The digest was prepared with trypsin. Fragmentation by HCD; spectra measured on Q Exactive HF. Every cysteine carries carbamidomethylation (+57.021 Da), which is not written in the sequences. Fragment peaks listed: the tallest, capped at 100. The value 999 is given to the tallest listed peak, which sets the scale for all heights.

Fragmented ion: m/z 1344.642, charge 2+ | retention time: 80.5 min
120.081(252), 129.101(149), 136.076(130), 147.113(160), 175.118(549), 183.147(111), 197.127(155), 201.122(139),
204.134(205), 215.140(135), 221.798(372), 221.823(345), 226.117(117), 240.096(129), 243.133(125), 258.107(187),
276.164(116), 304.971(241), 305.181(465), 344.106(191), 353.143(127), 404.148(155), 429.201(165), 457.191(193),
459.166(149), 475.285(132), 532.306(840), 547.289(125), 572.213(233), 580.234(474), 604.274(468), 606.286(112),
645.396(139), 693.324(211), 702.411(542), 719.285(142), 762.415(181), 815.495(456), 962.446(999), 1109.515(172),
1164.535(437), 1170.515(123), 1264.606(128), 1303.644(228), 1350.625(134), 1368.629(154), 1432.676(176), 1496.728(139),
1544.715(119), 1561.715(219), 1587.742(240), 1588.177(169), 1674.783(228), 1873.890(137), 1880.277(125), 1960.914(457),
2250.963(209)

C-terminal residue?
Lysine, symbol K.

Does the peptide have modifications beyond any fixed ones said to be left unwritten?
No, nothing to report.

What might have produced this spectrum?
1. QGPSSGTLSAQLEEDEEDLGIGGLTGK	99%

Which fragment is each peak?
129.101 y1-H2O | 147.113 y1 | 204.134 y2 | 305.181 y3 | 353.143 b4-NH3 | 475.285 y5 | 532.306 y6 | 645.396 y7 | 702.411 y8 | 815.495 y9 | 1303.644 y13 | 1368.629 b14-NH3 | 1432.676 y14 | 1561.715 y15 | 1674.783 y16 | 1873.890 y18 | 1960.914 y19

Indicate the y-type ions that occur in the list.
y1, y2, y3, y5, y6, y7, y8, y9, y13, y14, y15, y16, y18 and y19.

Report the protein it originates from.
Gamma-tubulin complex component 4 (Tubgcp4, Q9D4F8), residues 207 to 233.

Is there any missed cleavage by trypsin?
No.

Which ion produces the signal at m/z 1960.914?
m/z 1960.914: y19, the last 19 residues (SAQLEEDEEDLGIGGLTGK), charge 1+.